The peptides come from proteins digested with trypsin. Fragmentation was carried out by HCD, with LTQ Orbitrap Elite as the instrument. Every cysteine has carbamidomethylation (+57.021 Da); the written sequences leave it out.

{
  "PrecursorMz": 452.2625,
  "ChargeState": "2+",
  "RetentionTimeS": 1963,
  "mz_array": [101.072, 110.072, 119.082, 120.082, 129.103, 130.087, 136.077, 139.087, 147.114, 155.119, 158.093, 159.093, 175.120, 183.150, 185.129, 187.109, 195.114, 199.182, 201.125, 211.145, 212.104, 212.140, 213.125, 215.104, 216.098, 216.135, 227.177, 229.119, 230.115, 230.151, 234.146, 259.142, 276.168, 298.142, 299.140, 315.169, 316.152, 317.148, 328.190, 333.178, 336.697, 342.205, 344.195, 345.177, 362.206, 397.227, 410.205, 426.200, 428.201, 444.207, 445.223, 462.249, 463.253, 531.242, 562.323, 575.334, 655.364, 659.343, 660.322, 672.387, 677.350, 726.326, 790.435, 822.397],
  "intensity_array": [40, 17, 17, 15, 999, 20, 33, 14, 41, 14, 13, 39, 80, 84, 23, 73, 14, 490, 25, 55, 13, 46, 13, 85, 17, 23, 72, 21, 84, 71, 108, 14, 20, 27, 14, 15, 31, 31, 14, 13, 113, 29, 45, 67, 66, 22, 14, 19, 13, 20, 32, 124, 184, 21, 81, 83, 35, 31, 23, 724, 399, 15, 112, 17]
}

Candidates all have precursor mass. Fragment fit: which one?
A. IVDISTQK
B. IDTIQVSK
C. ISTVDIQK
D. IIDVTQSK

Result: D, IIDVTQSK.

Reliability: very strong
Ions assigned: 147.11 = y1 +K, 234.15 = y2 +S, 362.21 = y3 +Q, 463.25 = y4 +T, 562.32 = y5 +V, 677.35 = y6 +D, 790.44 = y7 +I, 227.18 = b2 +II, 342.21 = b3 +D, 129.10 = y1-18, 130.09 = y1-17, 216.14 = y2-18, 344.20 = y3-18, 345.18 = y3-17, 659.34 = y6-18, 660.32 = y6-17, 199.18 = a2, 298.14 = internal DVT-18, 316.15 = internal DVT, 317.15 = internal TQS, 328.19 = internal IDV, 101.07 = imm(Q)